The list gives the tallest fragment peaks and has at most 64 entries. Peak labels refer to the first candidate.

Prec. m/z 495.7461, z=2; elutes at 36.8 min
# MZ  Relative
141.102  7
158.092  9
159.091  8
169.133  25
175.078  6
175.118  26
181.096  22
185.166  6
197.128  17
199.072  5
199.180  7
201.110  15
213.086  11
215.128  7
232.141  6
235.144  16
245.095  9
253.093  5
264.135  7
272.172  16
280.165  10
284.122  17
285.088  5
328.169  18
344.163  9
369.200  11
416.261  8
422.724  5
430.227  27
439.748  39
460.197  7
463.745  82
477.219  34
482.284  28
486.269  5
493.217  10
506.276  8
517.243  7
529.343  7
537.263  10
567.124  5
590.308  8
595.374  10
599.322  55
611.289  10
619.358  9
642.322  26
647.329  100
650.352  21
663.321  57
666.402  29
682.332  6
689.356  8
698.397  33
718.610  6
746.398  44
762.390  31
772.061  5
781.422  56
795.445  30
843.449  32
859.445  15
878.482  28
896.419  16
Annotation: 158.09 = y1-NH3; 175.12 = y1; 181.10 = b2-CH4SO; 232.14 = y2; 245.10 = b2; 280.17 = b3-CH4SO; 344.16 = b3; 460.20 = y4-NH3; 463.75 = p-CH4SO^2; 477.22 = y4; 590.31 = y5; 611.29 = b6-NH3; 647.33 = y6; 746.40 = y7; 843.45 = y8
Interpretation: M[+15.9949]PVGINMGR
Conf.: possible
Competing matches: MP[+15.9949]VGINMGR (possible)
Protein: Probable alpha,alpha-trehalose-phosphate synthase [UDP-forming] 7 (TPS7, Q9LMI0)
Location: 300-308

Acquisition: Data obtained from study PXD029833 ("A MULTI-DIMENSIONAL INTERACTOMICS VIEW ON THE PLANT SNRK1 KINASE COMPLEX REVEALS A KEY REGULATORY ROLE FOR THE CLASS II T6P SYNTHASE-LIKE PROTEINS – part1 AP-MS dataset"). This sample is of Arabidopsis thaliana origin. Digestion of the proteins employed trypsin.